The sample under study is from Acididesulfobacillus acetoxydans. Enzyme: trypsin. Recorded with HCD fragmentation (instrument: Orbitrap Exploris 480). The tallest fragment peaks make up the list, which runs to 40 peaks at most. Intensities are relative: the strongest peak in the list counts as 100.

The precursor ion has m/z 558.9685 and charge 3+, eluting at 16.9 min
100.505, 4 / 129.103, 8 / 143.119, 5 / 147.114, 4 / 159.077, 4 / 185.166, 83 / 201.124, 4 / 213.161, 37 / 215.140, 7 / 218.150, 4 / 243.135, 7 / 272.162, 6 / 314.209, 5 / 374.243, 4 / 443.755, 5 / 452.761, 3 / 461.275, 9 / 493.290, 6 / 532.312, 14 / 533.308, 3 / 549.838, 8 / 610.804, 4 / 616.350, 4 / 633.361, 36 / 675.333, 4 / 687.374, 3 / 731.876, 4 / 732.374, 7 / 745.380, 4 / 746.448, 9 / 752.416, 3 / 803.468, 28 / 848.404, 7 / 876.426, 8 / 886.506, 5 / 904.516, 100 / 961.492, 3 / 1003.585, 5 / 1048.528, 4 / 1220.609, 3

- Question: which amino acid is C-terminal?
  K, lysine.

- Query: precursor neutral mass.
  M = (m/z − 1.00728) × 3 = 1673.884 Da.

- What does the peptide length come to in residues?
  A total of 15 residues.

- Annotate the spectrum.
  147.114 → y1 +K
848.404 → y7
961.492 → y8 +L
1048.528 → y9 +S
1220.609 → y11 +TA
610.804 → y11²⁺
675.333 → y12²⁺ +E
731.876 → y13²⁺ +I
213.161 → b2 +VI
129.103 → y1-H2O
185.166 → a2
272.162 → internal ASL
732.374 → y13²⁺ M+1

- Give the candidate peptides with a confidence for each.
  VIIETASLGEEEKEK
Confidence in the match: near certain
Likely also present: LVTGLTASGVAK (2+), giving y2 218.150, b3 314.209, y4 374.243, y5 461.275, y6 532.312, y7 633.361, y8 746.448, y9 803.468, y10 904.516, y11 1003.585